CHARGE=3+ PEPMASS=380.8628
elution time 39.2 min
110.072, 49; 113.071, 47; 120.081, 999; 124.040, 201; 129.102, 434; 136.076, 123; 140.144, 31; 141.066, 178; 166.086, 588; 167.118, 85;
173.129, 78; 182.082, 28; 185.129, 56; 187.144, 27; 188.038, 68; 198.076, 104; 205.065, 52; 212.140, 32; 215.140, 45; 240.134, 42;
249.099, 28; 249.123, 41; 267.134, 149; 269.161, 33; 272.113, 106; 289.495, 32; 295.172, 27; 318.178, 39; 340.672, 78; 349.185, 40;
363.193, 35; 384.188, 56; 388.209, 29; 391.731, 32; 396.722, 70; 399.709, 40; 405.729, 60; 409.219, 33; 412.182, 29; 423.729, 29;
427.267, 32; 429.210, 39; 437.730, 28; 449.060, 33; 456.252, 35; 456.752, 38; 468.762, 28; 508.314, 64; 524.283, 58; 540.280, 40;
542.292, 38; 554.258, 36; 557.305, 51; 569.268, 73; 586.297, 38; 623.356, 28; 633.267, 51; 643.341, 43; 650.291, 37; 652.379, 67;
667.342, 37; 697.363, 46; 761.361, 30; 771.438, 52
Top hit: GM(+15.99)KDGQKITF 99%
PTMs: oxidation on M2 | Molecular formula: C49H81N13O16S | Monoisotopic mass: 1139.5645 Da | Mass error: +1.8 ppm | Intensity explained: 47% | Bonds covered: 5 of 9 | Protein: DnaJ homolog subfamily A member 1 (DNAJA1, P31689) | Location: 215-224 | Species: Homo sapiens | Measured neutral mass: 1139.567 Da
Peak labels:
110.072, 49 = ?; 113.071, 47 = ?; 120.081, 999 = immonium F; 124.040, 201 = ?; 129.102, 434 = ?; 136.076, 123 = ?; 140.144, 31 = ?; 141.066, 178 = b2-64; 166.086, 588 = y1; 167.118, 85 = ?;
173.129, 78 = ?; 182.082, 28 = ?; 185.129, 56 = ?; 187.144, 27 = ?; 188.038, 68 = ?; 198.076, 104 = ?; 205.065, 52 = b2; 212.140, 32 = ?; 215.140, 45 = ?; 240.134, 42 = ?;
249.099, 28 = ?; 249.123, 41 = y2-18; 267.134, 149 = y2; 269.161, 33 = b3-64; 272.113, 106 = ?; 289.495, 32 = ?; 295.172, 27 = ?; 318.178, 39 = ?; 340.672, 78 = ?; 349.185, 40 = ?;
363.193, 35 = ?; 384.188, 56 = b4-64; 388.209, 29 = ?; 391.731, 32 = ?; 396.722, 70 = ?; 399.709, 40 = ?; 405.729, 60 = ?; 409.219, 33 = ?; 412.182, 29 = ?; 423.729, 29 = ?;
427.267, 32 = internal GQKI; 429.210, 39 = b8-17^2+; 437.730, 28 = b8^2+; 449.060, 33 = ?; 456.252, 35 = ?; 456.752, 38 = ?; 468.762, 28 = y8^2+; 508.314, 64 = y4; 524.283, 58 = ?; 540.280, 40 = ?;
542.292, 38 = ?; 554.258, 36 = ?; 557.305, 51 = ?; 569.268, 73 = b6-64; 586.297, 38 = ?; 623.356, 28 = ?; 633.267, 51 = b6; 643.341, 43 = ?; 650.291, 37 = ?; 652.379, 67 = ?;
667.342, 37 = ?; 697.363, 46 = b7-64; 761.361, 30 = b7; 771.438, 52 = ?

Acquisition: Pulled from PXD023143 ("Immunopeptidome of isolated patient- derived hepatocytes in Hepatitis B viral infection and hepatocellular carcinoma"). Species: Homo sapiens. Experimental condition: extract: HLA-I bound peptides (immunoprecipitation). Enzyme: none (no digestion step). Instrument: Orbitrap Fusion Lumos; fragmentation: HCD.